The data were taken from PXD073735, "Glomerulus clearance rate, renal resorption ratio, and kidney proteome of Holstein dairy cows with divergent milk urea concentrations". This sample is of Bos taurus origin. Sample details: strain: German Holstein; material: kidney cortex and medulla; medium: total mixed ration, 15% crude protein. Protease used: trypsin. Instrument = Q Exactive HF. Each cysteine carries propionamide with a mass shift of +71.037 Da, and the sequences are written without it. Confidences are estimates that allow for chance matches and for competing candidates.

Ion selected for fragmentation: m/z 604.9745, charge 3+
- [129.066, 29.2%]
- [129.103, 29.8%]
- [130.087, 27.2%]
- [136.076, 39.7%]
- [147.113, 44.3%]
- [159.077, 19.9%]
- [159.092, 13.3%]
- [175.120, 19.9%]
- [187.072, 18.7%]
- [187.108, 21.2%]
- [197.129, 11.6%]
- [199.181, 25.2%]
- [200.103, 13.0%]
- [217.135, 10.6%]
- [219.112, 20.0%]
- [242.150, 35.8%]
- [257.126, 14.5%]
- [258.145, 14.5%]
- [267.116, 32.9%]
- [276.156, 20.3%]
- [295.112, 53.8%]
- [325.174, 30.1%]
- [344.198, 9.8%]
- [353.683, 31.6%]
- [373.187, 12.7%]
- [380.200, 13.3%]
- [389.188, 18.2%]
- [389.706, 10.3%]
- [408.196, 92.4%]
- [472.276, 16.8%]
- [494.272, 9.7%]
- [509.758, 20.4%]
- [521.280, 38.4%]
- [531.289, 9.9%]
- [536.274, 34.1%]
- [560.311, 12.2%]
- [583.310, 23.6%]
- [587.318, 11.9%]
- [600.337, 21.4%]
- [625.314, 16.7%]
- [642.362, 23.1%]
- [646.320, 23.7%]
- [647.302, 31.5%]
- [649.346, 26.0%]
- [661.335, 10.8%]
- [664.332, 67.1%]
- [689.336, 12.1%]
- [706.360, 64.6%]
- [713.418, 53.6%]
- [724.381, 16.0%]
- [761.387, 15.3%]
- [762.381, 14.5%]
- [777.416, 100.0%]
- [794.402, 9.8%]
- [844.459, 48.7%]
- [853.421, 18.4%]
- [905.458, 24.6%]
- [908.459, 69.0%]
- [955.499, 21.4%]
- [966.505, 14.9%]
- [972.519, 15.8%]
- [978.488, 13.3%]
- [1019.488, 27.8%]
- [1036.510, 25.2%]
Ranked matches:
1. M(+15.99)FLLQGAQMLQM(+15.99)LEK [99%]
Mods: oxidation on M1 and oxidation on M12 | Formula: C79H133N19O23S3 | Calculated mass: 1811.8984 Da | Bonds covered: 11 of 14 | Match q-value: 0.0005 | Measured neutral mass: 1811.902 Da
What each peak is:
- y1, 147.113
- y2, 276.156
- y4, 536.274
- y5, 664.332
- y6, 777.416
- y7, 908.459
- b2, 295.112
- b3, 408.196
- b4, 521.280
- b5, 649.346
- b6, 706.360
- b8, 905.458
- y1-H2O, 129.103
- y1-NH3, 130.087
- y2-H2O, 258.145
- y4-CH4SO, 472.276
- y5-CH4SO, 600.337
- y5-H2O, 646.320
- y5-NH3, 647.302
- y6-CH4SO, 713.418
- y7-CH4SO, 844.459
- y8-CH4SO, 972.519
- y8-H2O++, 509.758
- b3-CH4SO, 344.198
- b6-CH4SO, 642.362
- b6-NH3, 689.336
- a2, 267.116
- a3, 380.200
- GA internal, 129.066
- AQ internal, 200.103
- LQ internal, 242.150
- QGA internal, 257.126
- LQM(+15.99) internal, 389.188